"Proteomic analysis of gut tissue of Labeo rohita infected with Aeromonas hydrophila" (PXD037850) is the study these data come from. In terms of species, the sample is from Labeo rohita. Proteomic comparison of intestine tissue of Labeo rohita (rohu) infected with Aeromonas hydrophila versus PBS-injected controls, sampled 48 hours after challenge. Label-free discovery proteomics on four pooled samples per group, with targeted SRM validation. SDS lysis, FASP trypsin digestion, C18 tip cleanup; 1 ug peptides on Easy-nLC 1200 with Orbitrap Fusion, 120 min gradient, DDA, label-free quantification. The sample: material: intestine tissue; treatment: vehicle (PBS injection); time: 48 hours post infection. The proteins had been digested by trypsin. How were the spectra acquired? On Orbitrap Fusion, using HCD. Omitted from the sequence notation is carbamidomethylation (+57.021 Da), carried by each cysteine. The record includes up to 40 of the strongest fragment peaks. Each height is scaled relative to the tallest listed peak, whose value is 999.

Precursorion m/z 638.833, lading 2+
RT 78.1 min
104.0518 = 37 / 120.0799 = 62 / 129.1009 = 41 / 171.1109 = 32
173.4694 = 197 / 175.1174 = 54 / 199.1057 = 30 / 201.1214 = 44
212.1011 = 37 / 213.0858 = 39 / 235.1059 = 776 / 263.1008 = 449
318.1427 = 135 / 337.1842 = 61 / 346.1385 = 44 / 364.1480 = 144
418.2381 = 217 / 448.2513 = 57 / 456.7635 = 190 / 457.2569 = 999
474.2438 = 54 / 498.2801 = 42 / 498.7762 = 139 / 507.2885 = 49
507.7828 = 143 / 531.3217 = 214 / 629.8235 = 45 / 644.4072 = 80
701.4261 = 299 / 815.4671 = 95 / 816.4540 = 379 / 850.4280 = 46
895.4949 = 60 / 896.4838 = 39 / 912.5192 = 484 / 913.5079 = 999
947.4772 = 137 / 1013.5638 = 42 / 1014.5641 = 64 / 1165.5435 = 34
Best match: DFTPN[Deamidated]GLLGSVR
Match confidence: 98%
Mods: deamidation on N5; Calculated monoisotopic mass: 1275.6459 Da; Matched intensity: 75%; Bonds covered: 8 of 11; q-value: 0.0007; Protein: ATP synthase subunit mitochondrial-like protein (ROHU_013509, A0A498M8D4); Position in protein: 29-40
Peak assignments: y1 +R 175.1174; y4 +GSV 418.2381; y5 +L 531.3217; y6 +L 644.4072; y7 +G 701.4261; y8 +N[Deamidated] 816.4540; y9 +P 913.5079; y9 2+ 457.2569; y10 2+ +T 507.7828; b2 +DF 263.1008; b3 +T 364.1480; y9-H2O 895.4949; y9-NH3 896.4838; y9-H2O 2+ 448.2513; y10-H2O 2+ 498.7762; b3-H2O 346.1385; a2 235.1059; parent-H2O 2+ 629.8235; internal-GL 171.1109; internal-TP 199.1057; internal-PN[Deamidated] 213.0858; imm. F 120.0799